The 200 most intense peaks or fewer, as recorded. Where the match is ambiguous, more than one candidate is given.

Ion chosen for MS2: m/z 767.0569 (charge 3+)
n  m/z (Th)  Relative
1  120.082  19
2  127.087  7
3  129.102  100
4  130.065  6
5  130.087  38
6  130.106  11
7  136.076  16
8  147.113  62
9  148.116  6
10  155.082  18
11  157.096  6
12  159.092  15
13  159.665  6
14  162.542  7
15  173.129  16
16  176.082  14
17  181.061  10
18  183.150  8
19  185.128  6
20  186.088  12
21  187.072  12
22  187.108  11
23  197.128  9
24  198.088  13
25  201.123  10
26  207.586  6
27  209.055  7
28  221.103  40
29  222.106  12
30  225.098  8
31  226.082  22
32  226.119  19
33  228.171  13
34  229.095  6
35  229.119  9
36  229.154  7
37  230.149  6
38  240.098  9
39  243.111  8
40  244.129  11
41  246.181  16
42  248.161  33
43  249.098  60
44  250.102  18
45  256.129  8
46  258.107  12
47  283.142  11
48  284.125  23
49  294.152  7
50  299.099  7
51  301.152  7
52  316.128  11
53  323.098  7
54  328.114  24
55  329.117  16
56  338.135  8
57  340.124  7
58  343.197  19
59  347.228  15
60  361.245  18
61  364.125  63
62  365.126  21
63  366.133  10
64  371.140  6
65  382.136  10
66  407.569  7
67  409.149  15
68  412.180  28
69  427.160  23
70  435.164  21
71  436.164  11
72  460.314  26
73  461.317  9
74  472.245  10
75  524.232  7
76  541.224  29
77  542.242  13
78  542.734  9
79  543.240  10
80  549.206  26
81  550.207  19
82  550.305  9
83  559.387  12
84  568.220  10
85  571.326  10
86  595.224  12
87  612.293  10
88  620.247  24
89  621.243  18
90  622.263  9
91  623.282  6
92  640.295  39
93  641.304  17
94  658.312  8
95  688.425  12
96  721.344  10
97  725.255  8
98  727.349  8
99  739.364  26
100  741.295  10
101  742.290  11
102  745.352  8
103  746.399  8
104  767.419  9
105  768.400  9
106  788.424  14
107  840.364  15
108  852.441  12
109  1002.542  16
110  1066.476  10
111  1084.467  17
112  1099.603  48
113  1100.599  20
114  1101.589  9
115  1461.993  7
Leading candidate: QNNSWEVKDVPGEQEVVLTK
Confidence in the match: probable, 90%
Mods: none
Formula: C100H159N27O35
Precursor mass error: -0.1 ppm
Bond coverage: 9 of 19
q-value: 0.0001
Precursor neutral mass: 2298.149 Da
Residues the ladder does not order: Q1-N2, N3-V10, G12-Q14
Fragment assignments: y1-18 at 129.10; y1-17 at 130.09; y1-18 M+1 at 130.11; y1 at 147.11; y1 M+1 at 148.12; Imm-W at 159.09; b2-18 at 225.10; b2-17 at 226.08; y2-18 at 230.15; b2 at 243.11; y2 at 248.16; int PGE at 284.13; int NNS at 316.13; b3-17 at 340.12; int VKD at 343.20; y3 at 361.25; int PGEQ at 412.18; b4-17 at 427.16; y4 at 460.31; y4 M+1 at 461.32; int PGEQE at 541.22; b9-18^2 at 542.24; b9-17^2 at 542.73; b9-17^2 M+1 at 543.24; y10^2 at 550.31; y5 at 559.39; int PGEQEV at 640.30; int PGEQEV M+1 at 641.30; y6 at 688.43; b6-18 at 741.30; b7-18 at 840.36; y9 at 1002.54; b9-17 at 1084.47; y10 at 1099.60; y10 M+1 at 1100.60

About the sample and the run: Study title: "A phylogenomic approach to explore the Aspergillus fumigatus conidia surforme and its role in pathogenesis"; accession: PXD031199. Recorded for this sample: material: conidial surface peptides (trypsin shaving); medium: potato dextrose agar. Protease: trypsin. Instrument of acquisition: Q Exactive HF.